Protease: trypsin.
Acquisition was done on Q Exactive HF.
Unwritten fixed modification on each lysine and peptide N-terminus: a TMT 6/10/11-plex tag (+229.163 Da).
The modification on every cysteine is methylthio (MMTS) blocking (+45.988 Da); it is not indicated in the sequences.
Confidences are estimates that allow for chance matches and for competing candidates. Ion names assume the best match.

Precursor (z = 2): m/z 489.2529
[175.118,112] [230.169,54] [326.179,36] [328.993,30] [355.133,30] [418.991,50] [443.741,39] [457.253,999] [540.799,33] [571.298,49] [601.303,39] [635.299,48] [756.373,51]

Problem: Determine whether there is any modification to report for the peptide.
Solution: Yes. The peptide carries the following: oxidation on M1.

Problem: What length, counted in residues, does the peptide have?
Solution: A total of 7 residues.

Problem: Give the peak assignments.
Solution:
175.118: y1
457.253: y4
601.303: y6
635.299: b4
326.179: y3-17
230.169: tag ion

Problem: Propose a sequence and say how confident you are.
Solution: M[+15.9949]GSNPAR (confidence 98%)

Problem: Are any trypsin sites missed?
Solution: None were missed.

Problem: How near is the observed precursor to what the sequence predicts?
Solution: Calculated m/z: 489.2554; error: -5.2 ppm.